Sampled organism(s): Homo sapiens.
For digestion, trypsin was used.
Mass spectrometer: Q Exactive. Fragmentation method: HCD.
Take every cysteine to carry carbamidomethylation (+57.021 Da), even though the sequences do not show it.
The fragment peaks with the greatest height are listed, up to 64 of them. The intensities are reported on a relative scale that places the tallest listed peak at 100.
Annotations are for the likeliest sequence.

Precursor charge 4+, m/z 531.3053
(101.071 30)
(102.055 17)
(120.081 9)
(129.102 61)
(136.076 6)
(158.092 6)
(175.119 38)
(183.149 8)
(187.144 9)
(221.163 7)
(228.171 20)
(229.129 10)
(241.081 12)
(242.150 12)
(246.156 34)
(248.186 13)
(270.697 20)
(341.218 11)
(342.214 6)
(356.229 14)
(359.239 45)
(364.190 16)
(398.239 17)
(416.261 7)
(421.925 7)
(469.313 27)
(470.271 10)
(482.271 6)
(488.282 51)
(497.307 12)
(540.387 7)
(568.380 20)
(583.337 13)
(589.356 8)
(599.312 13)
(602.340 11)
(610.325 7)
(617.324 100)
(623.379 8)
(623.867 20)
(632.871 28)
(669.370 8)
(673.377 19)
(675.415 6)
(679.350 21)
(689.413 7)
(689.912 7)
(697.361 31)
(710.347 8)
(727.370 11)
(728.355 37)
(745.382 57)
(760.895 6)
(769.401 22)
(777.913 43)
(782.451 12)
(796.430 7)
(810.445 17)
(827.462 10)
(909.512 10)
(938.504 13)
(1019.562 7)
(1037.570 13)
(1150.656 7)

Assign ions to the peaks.
617.324 [y5], 745.382 [y6], 488.282 [y4], 359.239 [y3], 777.913 [y13^2+], 175.119 [y1], 728.355 [y6-17], 246.156 [y2], 697.361 [int(PIRDQS)], 101.071 [Imm-Q], 632.871 [b11^2+], 469.313 [b4], 769.401 [y13-17^2+], 228.171 [b2], 568.380 [b5], 623.867 [b11-18^2+], 102.055 [Imm-E], 364.190 [y6-18^2+], 356.229 [b3], 599.312 [y5-18], 242.150 [int(QL)], 727.370 [y6-18], 341.218 [int(QLV)], 470.271 [y4-18], 229.129 [y2-17], 589.356 [b10^2+], 689.912 [b12^2+ iso1], 540.387 [a5], 689.413 [b12^2+], 482.271 [int(PIRD)], 158.092 [y1-17], 342.214 [y3-17]

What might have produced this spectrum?
VKQLVPIRDQSLQEELAR
Confidence: very strong
Lower-ranked matches: none

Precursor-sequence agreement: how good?
Theory gives m/z 531.3049; the error is then +0.7 ppm.

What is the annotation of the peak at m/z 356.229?
The signal at m/z 356.229 corresponds to b3, namely the first 3 residues (VKQ), charge 1+.

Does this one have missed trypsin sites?
The enzyme failed to cut after K2 and R8, giving a count of 2.